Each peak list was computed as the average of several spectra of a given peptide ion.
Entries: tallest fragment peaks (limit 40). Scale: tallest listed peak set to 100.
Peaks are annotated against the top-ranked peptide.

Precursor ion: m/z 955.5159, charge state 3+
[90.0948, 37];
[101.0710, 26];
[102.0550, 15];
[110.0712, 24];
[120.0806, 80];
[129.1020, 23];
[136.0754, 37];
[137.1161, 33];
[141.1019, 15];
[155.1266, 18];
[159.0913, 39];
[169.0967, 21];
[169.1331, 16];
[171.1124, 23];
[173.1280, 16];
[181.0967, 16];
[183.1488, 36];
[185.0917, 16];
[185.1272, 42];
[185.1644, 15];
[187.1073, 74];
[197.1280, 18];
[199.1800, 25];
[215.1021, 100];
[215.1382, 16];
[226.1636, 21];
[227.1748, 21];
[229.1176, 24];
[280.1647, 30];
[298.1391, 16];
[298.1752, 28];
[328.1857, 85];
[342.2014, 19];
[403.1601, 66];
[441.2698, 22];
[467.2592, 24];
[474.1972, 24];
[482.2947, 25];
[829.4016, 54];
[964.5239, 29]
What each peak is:
ion	m/z
y1	185.1272
y4	467.2592
y8	964.5239
imm F	120.0806
imm W	159.0913
Putative peptide: FAVSNVNGPISLVIWTTTPWTLPANR[Label:13C(6)15N(4)] - tentative

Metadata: The sample was taken from Escherichia coli. These are HCD spectra.